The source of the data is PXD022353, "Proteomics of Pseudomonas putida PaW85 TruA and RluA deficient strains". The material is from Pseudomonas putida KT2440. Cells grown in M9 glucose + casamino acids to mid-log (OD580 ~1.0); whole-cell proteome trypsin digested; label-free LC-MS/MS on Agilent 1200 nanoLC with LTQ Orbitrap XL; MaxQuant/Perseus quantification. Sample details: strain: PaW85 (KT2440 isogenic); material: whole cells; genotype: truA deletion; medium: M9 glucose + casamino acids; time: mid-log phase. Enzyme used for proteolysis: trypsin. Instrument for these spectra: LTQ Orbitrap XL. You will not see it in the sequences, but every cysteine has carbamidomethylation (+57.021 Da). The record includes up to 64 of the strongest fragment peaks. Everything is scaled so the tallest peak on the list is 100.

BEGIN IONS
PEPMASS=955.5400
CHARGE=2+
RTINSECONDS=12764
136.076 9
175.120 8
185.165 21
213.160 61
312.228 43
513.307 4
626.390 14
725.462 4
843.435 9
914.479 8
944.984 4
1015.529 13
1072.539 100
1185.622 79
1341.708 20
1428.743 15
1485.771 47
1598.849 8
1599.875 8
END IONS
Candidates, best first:
1. VLVLGSGVIGTASAYYLAR 99%
Calculated mass: 1909.0673 Da
Mass error: -1.0 ppm
Share of listed intensity explained: 97%
Bond coverage: 12 of 18
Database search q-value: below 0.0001
Species: Pseudomonas putida
Observed mass: 1909.065 Da
Order not fixed by the main ion series: V1-L2, S13-A18
Peaks accounted for:
175.120 y1
843.435 y7
914.479 y8
1015.529 y9
1072.539 y10
1185.622 y11
1341.708 y13
1428.743 y14
1485.771 y15
1598.849 y16
213.160 b2
312.228 b3
626.390 b7
725.462 b8
185.165 a2
136.076 imm(Y)